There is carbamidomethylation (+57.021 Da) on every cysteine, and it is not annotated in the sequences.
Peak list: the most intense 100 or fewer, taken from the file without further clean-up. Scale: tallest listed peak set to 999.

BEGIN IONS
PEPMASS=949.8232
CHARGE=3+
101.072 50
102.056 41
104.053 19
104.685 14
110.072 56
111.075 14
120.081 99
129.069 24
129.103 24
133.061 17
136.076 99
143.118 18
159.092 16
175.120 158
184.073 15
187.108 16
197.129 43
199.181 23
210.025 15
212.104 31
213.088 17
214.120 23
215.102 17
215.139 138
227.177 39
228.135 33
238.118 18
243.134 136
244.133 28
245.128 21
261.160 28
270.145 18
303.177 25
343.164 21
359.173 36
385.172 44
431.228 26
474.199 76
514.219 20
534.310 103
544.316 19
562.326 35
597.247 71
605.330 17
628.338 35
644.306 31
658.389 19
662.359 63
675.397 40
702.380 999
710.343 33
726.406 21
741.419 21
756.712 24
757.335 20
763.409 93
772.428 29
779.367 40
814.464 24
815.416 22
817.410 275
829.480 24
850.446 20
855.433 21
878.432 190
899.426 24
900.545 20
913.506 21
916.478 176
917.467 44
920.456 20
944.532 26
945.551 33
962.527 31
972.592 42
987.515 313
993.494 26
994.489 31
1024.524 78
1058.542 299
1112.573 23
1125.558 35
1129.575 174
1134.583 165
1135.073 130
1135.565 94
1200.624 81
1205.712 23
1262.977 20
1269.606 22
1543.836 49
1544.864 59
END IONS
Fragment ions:
175.12: y1+ +R
605.33: y5+
702.38: y6+ +P
817.41: y7+ +D
916.48: y8+ +V
987.52: y9+ +A
1058.54: y10+ +A
1129.58: y11+ +A
1200.62: y12+ +A
261.16: b2+ +LF
562.33: b5+ +STL
1112.57: y11-NH3+
1134.58: y23-H2O++
431.23: b4-H2O+
544.32: b5-H2O+
187.11: int. VD-CO
197.13: int. TL-H2O
199.18: int. LL-CO
213.09: int. DP
214.12: int. AAA
215.10: int. VD
215.14: int. TL
227.18: int. LL
243.13: int. LE
385.17: int. PSAE
514.22: int. PSAEE
102.06: E immonium
120.08: F immonium
Best hit: LFSTLLSSLPSAEETAAAAAVDPSTLER (90%)
PTMs: none; Molecular formula: C124H203N31O45; Theoretical neutral mass: 2846.4549 Da; Protein's organism: Trypanosoma brucei; Precursor neutral mass: 2846.448 Da; Residues the ladder does not order: L1-F2, S3-L5, L6-A16, S24-E27

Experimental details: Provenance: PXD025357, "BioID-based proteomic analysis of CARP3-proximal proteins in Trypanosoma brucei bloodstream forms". Taxon: Trypanosoma brucei. Recorded for this sample: material: cells; time: bloodstream form. The digesting enzyme was trypsin. Instrument of acquisition: Q Exactive. These are deconvoluted peaks, so an ion of higher charge, the precursor included, can appear at its 1+ m/z.